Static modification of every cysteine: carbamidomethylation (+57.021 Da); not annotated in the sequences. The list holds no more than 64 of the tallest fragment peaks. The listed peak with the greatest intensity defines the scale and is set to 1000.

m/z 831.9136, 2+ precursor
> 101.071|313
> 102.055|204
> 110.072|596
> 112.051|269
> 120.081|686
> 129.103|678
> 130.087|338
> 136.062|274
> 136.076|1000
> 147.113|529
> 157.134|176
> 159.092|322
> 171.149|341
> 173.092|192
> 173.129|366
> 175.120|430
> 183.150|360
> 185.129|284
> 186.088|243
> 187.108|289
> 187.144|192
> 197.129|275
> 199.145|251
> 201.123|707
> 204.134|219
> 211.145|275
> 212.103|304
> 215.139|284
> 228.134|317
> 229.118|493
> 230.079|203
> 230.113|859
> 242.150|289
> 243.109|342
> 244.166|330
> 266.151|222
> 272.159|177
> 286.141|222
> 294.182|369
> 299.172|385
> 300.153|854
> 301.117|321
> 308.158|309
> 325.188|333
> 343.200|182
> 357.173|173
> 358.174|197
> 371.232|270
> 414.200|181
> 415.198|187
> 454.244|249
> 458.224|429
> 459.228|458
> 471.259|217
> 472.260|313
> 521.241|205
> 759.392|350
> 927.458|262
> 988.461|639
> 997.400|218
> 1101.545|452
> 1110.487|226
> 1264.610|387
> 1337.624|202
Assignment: LADVYINDAFGTAHR
Confidence: 99%
Could also be: none in contention
Mods: none; Chemical formula: C74H111N21O23; Monoisotopic mass: 1661.8162 Da; Precursor mass error: -2.1 ppm; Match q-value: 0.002; Protein: Phosphoglycerate kinase (PGK1, P00560); Neutral mass: 1661.813 Da; Stretches of unproven order: L1-A2, N7-D8, A9-H14
Matched peaks: 175.120 (y1+) | 759.392 (y7+) | 988.461 (y9+) | 1101.545 (y10+) | 1264.610 (y11+) | 185.129 (b2+) | 300.153 (b3+) | 157.134 (a2+) | 272.159 (a3+) | 212.103 (internal GTA-H2O) | 230.113 (internal GTA) | 286.141 (internal ADV) | 301.117 (internal NDA) | 414.200 (internal INDA) | 110.072 (immonium H) | 120.081 (immonium F) | 136.076 (immonium Y)

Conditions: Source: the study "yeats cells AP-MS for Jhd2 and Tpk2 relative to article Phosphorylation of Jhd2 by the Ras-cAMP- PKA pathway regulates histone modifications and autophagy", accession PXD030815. Organism: Saccharomyces cerevisiae. Experimental condition: material: affinity-purified protein complexes from cell lysate; medium: YPD rich medium; time: grown to OD600 1.0; extract: anti-FLAG or IgG bead affinity purification, on-bead trypsin digest. Enzyme used for proteolysis: trypsin. Measured on Q Exactive HF (HCD).